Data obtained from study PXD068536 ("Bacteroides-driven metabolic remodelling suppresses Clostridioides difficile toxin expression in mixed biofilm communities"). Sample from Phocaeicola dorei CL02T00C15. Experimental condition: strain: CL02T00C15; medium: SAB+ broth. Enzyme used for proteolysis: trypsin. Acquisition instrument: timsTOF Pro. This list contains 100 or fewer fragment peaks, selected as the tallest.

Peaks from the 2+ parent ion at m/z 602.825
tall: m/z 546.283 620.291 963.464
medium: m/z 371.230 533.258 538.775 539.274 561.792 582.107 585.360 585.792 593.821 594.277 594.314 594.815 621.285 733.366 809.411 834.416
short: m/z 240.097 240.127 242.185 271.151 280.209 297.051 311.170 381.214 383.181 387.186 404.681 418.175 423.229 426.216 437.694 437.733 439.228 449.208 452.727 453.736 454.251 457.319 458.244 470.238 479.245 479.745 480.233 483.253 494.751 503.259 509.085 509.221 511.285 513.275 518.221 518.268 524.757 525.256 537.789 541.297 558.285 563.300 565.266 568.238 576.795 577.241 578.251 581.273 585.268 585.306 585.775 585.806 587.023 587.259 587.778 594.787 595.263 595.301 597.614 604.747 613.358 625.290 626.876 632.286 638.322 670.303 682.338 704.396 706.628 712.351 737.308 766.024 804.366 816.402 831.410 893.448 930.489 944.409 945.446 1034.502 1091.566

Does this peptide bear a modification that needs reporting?
No, none to report.

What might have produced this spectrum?
LKETLSQEEK
Certainty: almost certain

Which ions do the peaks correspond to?
- y4, 533.258
- y5, 620.291
- y6, 733.366
- y7, 834.416
- y8, 963.464
- y9, 1091.566
- y9^2, 546.283
- b2, 242.185
- b3, 371.230
- b5, 585.360
- y3-18, 387.186
- y7-18, 816.402
- y8-18, 945.446
- prec-18^2, 593.821
- prec-17^2, 594.314
- prec-17^2 isotope, 594.815

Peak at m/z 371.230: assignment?
The ion b3 accounts for m/z 371.230: the first 3 residues (LKE), charge 1+.

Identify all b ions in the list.
b2, b3 and b5.

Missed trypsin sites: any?
1 (after K2).